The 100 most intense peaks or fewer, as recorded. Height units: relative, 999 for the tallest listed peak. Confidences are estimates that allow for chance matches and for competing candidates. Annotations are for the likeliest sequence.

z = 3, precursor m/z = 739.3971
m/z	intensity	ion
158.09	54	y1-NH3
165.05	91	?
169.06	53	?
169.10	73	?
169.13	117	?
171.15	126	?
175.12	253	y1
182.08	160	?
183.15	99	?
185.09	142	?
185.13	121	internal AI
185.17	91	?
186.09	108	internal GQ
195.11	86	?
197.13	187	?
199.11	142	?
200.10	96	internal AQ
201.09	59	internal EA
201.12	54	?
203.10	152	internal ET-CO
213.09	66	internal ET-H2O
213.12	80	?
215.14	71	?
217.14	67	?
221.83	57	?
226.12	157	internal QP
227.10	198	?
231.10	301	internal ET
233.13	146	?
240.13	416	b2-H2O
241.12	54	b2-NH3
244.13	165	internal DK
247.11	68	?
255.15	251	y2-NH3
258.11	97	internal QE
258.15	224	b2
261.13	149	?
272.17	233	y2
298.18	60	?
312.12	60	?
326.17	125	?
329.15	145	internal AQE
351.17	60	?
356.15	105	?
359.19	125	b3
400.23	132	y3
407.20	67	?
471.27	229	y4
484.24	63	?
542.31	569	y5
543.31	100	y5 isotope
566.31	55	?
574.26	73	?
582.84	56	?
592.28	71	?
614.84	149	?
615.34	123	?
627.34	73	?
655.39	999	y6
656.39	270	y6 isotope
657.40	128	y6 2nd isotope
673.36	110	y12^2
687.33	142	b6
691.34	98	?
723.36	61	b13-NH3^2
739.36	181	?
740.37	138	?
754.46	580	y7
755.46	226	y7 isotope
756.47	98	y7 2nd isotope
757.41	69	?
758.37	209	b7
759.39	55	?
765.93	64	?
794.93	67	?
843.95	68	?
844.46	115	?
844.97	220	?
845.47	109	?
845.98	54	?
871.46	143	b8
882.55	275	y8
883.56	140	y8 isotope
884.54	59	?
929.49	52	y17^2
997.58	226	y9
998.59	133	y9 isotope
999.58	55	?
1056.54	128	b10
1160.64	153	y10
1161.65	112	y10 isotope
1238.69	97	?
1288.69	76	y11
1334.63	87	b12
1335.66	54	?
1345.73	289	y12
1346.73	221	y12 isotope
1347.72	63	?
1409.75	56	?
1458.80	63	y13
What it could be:
- KETAQEAIGQYDKVLAAQPR (99%)
Formula: C96H158N28O32; Calculated mass: 2215.1597 Da; Error: +4.4 ppm; Share of listed intensity explained: 64%; Bonds covered: 16 of 19; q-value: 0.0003; Protein match: Uncharacterized protein (NITMOv2_1002, A0A0K2G9A6); Observed mass: 2215.169 Da

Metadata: The sample was obtained from Nitrospira moscoviensis. Sample conditions: strain: M-1; genome: NZ_CP011801.1; material: cells; medium: NOB mineral salts medium with nitrite; setting: membrane bioreactor, steady state; extract: membrane protein fraction (DDM solubilised). The digest was prepared with trypsin. The mass spectrometer was Q Exactive.